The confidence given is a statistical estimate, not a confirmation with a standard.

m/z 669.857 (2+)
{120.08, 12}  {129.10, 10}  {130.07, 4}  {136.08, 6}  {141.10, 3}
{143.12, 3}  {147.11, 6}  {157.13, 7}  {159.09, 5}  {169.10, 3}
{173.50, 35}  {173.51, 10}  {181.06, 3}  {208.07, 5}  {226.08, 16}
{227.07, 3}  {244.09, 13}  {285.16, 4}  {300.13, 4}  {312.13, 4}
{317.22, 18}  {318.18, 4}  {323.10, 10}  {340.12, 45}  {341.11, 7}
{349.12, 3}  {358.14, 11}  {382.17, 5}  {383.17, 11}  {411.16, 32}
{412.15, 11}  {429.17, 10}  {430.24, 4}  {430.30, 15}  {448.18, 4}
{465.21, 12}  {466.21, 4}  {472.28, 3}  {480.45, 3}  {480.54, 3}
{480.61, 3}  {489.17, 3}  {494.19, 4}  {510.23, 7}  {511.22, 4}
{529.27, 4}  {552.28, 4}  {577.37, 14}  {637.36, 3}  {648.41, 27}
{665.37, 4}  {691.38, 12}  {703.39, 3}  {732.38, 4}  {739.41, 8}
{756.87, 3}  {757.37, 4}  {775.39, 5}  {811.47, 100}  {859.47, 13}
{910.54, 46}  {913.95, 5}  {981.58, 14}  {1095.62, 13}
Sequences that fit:
* ENNAVYAFLGLK: 99%
PTMs: none | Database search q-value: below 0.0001
What each peak is:
| m/z | ion |
|---|---|
| 147.11 | y1 |
| 317.22 | y3 |
| 430.30 | y4 |
| 577.37 | y5 |
| 648.41 | y6 |
| 811.47 | y7 |
| 910.54 | y8 |
| 981.58 | y9 |
| 1095.62 | y10 |
| 244.09 | b2 |
| 358.14 | b3 |
| 429.17 | b4 |
| 129.10 | y1-H2O |
| 226.08 | b2-H2O |
| 227.07 | b2-NH3 |
| 340.12 | b3-H2O |
| 411.16 | b4-H2O |
| 510.23 | b5-H2O |
| 285.16 | internal NAV |
| 300.13 | internal NNA |
| 318.18 | internal FLG |
| 382.17 | internal YAF |
| 120.08 | immonium F |
| 136.08 | immonium Y |

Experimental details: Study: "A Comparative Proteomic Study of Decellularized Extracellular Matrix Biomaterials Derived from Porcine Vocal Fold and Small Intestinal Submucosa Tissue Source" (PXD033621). Taxonomy: Sus scrofa. The study compares the proteomes of decellularized extracellular matrix (dECM) biomaterials from two porcine tissue sources. Native vocal fold tissue, vocal fold dECM, and a commercial small intestinal submucosa dECM were each analysed in six runs. Experimental condition: material: vocal fold; treatment: native (not decellularized). The protease used was trypsin. The mass spectrometer used for acquisition was Orbitrap Fusion.